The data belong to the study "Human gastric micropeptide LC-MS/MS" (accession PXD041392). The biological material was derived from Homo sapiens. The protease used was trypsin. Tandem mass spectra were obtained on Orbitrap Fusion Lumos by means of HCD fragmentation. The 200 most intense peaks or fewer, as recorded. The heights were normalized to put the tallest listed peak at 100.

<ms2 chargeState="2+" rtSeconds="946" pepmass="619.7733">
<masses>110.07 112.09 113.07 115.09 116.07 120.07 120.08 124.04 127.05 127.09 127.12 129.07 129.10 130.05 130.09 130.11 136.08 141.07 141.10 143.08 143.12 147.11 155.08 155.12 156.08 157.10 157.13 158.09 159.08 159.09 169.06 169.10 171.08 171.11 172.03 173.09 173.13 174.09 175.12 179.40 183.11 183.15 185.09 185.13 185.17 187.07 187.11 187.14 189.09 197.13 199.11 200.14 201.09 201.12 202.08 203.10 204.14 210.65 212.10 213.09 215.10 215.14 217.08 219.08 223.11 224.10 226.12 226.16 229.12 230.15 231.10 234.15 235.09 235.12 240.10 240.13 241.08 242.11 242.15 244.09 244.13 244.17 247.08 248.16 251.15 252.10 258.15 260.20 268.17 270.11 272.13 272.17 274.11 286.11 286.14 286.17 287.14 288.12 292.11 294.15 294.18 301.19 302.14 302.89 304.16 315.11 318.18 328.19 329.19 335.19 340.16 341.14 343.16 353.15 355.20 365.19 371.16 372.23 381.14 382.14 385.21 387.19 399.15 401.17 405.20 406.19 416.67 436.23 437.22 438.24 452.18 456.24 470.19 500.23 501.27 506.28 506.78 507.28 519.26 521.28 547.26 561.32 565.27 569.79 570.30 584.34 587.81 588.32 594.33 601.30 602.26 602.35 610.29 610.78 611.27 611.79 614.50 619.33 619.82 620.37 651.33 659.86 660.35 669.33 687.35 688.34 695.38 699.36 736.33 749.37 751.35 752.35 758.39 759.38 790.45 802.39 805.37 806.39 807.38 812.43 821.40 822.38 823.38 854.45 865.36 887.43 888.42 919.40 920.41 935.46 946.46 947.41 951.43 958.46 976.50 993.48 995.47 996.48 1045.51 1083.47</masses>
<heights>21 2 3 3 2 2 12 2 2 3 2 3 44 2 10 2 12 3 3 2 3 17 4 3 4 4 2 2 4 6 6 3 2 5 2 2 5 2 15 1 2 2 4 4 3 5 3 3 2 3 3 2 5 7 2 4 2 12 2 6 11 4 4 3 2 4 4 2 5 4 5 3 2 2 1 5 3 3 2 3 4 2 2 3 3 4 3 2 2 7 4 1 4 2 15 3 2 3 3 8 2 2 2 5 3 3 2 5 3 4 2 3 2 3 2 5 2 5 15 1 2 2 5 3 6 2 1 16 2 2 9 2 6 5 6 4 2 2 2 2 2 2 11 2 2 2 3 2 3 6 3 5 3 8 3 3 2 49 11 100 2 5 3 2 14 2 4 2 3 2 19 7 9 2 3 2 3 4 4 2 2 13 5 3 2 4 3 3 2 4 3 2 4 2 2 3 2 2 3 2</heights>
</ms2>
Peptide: EGTEAWEAAM[Oxidation]K - 0.99
Precursor mass error: +2.9 ppm
Cleavages seen: 8 of 10
Taxon: Homo sapiens
Matched peaks: 129.10 y1-H2O; 130.09 y1-NH3; 130.11 y1-H2O iso1; 147.11 y1; 159.08 a2; 159.09 W immonium; 169.06 b2-H2O; 187.07 b2; 230.15 y2-CH4SO; 270.11 b3-H2O; 272.13 int. EAA; 288.12 b3; 294.15 y2; 301.19 y3-CH4SO; 302.14 int. TEA; 365.19 y3; 372.23 y4-CH4SO; 399.15 b4-H2O; 470.19 b5-H2O; 501.27 y5-CH4SO; 547.26 y5-H2O; 565.27 y5; 687.35 y6-CH4SO; 751.35 y6; 752.35 y6 iso1; 758.39 y7-CH4SO; 822.38 y7; 823.38 y7 iso1; 887.43 y8-CH4SO; 951.43 y8